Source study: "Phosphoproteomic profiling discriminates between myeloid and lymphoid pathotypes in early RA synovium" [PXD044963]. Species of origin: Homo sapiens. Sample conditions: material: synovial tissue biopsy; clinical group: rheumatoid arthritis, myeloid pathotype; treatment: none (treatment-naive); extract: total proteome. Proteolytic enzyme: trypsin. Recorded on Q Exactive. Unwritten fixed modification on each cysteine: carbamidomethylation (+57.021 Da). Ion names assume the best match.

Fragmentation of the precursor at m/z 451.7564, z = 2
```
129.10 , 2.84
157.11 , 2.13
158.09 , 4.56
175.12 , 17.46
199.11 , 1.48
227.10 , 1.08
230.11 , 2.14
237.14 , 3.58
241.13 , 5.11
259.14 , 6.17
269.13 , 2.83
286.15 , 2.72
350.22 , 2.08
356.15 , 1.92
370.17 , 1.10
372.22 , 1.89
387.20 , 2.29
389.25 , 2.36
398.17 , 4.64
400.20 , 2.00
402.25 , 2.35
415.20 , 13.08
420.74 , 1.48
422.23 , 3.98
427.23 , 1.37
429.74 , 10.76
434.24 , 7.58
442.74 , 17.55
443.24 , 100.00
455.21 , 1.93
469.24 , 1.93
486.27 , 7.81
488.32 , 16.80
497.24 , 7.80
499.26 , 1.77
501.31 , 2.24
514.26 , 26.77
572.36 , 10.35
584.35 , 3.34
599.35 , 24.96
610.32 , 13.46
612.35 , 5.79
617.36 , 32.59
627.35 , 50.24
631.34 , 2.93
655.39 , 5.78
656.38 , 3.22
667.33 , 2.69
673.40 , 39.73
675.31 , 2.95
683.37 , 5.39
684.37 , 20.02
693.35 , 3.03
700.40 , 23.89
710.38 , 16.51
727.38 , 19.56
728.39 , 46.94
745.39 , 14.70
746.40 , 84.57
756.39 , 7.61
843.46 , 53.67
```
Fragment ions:
157.11: y1-H2O
158.09: y1-NH3
175.12: y1
259.14: y2-NH3
269.13: b2-NH3
286.15: b2
372.22: y3-NH3
387.20: a3
389.25: y3
398.17: b3-NH3
415.20: b3
443.24: prec-NH3²⁺
486.27: a4
488.32: y4
497.24: b4-NH3
514.26: b4
599.35: y5-H2O
610.32: b5-NH3
617.36: y5
627.35: b5
700.40: a6
728.39: b6
746.40: y6
Top candidate: RQ[Deamidated]EVLTR
Assignment confidence: 0.99
Formula: C37H67N13O13 | Bond coverage: 6 of 6 | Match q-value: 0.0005 | Organism: Homo sapiens | Observed mass: 901.498 Da